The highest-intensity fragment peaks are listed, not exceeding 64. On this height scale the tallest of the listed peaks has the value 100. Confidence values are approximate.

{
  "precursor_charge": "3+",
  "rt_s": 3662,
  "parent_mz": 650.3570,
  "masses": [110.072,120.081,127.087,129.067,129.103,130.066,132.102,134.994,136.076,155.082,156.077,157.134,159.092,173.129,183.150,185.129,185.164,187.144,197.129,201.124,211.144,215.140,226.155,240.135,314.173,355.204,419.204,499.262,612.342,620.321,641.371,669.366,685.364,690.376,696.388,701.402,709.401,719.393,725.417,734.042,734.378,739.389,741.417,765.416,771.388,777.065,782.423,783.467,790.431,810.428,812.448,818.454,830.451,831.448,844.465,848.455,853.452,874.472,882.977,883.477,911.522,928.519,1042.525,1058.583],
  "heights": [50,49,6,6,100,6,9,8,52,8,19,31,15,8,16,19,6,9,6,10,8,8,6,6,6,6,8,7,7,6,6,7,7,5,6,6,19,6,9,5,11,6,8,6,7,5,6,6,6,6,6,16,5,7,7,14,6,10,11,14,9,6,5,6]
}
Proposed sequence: ALEWLIRETQPISKQH (prob. 0.90)
Modified residues: none
Theoretical neutral mass: 1948.0530 Da
Mass error: -2.0 ppm
Explained intensity: 31%
Protein: Xaa-Pro aminopeptidase 1 (XPNPEP1, Q9NQW7)
Location: 608-623
Taxon: Homo sapiens
Residues the ladder does not order: A1-L2, L5-Q10, S13-Q15
Interpreted peaks: 156.08 -> y1+ | 499.26 -> y4+ | 612.34 -> y5+ | 709.40 -> y6+ | 355.20 -> y6++ | 725.42 -> y12++ | 818.45 -> y13++ | 882.98 -> y14++ | 185.13 -> b2+ | 314.17 -> b3+ | 669.37 -> b11++ | 157.13 -> a2+ | 110.07 -> H immonium | 159.09 -> W immonium | 883.48 -> y14++ isotope

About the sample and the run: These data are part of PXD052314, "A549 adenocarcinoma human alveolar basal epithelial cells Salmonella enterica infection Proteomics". Species in the dataset: Escherichia coli and Homo sapiens. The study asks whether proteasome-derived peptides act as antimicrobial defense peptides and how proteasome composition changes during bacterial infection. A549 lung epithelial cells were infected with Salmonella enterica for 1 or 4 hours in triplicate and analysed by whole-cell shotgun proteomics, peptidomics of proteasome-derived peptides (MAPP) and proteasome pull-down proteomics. Take into account that no protease digestion was applied to these peptides. The fragmentation method was HCD, and the measurements were made on Orbitrap Exploris 480.